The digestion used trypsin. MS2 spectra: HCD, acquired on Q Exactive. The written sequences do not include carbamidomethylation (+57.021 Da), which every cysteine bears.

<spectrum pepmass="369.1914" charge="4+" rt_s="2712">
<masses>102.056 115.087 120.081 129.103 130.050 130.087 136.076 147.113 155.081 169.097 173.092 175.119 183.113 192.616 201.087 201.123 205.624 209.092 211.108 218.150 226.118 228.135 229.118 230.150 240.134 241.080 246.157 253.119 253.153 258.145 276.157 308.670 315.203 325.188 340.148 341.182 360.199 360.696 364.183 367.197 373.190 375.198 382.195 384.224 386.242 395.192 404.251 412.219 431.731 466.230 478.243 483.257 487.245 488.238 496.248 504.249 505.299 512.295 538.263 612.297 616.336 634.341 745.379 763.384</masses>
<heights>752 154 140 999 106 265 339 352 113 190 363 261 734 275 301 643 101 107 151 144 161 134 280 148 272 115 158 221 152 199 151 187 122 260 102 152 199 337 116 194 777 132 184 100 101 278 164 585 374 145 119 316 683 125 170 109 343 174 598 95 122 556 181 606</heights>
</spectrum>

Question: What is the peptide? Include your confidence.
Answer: DKPAAEVEETKEK
Match probability: 99%

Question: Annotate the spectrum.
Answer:
129.103 → y1-H2O
373.190 → y6-H2O++
102.056 → immonium E
487.245 → y8-H2O++
201.123 → int. EV-CO
763.384 → y6
412.219 → b4
634.341 → y5
431.731 → y7++
173.092 → int. AE-CO
147.113 → y1
505.299 → y4
483.257 → b5
201.087 → int. AE
229.118 → int. EV
395.192 → b4-NH3
240.134 → int. PAA
130.087 → y1-NH3
258.145 → y2-H2O
169.097 → int. PA
308.670 → y5-H2O++
382.195 → y6++
745.379 → y6-H2O
496.248 → y8++
404.251 → y3
226.118 → b2-H2O
341.182 → b3
253.153 → y4++
211.108 → int. EV-H2O
276.157 → y2
230.150 → int. TK
466.230 → b5-NH3
488.238 → int. EETK
616.336 → y5-H2O
386.242 → y3-H2O
384.224 → a4
612.297 → b6

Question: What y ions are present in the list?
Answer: y1, y2, y3, y4, y5, y6, y7 and y8.